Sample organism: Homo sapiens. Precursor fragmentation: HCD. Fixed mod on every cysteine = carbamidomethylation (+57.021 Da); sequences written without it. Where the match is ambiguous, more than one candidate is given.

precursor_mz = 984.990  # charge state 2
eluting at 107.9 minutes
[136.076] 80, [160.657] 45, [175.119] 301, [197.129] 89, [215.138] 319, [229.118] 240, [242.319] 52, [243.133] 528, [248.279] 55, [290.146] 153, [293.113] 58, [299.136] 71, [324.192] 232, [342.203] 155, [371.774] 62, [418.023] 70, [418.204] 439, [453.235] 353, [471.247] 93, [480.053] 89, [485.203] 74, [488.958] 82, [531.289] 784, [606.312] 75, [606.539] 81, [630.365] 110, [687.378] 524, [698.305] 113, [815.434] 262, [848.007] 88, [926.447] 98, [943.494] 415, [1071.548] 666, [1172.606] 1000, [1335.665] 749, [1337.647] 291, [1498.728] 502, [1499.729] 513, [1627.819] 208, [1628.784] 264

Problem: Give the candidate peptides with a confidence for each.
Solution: ELVEYYTQQQGVLQDR - firm

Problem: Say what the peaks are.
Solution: 175.119 -> y(1)+, 290.146 -> y(2)+, 418.204 -> y(3)+, 531.289 -> y(4)+, 687.378 -> y(6)+, 815.434 -> y(7)+, 943.494 -> y(8)+, 1071.548 -> y(9)+, 1172.606 -> y(10)+, 1335.665 -> y(11)+, 1498.728 -> y(12)+, 243.133 -> b(2)+, 342.203 -> b(3)+, 471.247 -> b(4)+, 324.192 -> b(3)-H2O+, 453.235 -> b(4)-H2O+, 215.138 -> a(2)+, 229.118 -> int VE, 293.113 -> int EY, 136.076 -> immonium Y, 1499.729 -> y(12)+ isotope

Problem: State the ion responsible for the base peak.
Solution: m/z: 1172.606 | Ion: y(10)+ | Description: the last 10 residues (TQQQGVLQDR), charge 1+

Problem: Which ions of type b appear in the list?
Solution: b2, b3 and b4.

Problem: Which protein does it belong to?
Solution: Tyrosine-protein phosphatase non-receptor type 6 (PTPN6, P29350), residues 74 to 89.

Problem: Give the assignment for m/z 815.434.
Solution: The annotation at m/z 815.434 is y(7)+, which stands for the last 7 residues (QGVLQDR), charge 1+.